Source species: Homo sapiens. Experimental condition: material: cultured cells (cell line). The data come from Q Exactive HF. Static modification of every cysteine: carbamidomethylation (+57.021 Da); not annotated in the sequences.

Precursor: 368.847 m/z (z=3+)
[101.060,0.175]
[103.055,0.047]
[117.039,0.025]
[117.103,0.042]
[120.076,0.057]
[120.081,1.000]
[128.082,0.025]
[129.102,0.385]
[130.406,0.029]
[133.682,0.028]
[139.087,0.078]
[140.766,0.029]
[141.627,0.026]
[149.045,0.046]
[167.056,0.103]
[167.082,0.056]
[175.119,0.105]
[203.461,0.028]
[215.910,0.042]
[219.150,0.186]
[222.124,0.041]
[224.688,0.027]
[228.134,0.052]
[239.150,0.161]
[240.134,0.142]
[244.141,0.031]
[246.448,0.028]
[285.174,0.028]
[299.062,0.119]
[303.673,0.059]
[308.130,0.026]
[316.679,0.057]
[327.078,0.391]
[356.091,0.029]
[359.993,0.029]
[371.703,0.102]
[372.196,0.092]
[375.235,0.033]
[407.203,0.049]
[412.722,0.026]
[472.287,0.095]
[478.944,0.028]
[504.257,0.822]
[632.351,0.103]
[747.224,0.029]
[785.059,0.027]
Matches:
1. FVQKPYS(ph)R: firm, 99%
Protein match: Ceramide transfer protein (CERT1, Q9Y5P4); Position in protein: 367-374; Species: Homo sapiens; Neutral mass: 1103.519 Da
Explained peaks:
mz,ion
120.081,imm. F
175.119,y(1)
219.150,a(2)
228.134,int. VQ
244.141,y(2)-H3PO4
316.679,y(5)-H3PO4^2
407.203,y(3)-H3PO4
504.257,y(4)-H3PO4
632.351,y(5)-H3PO4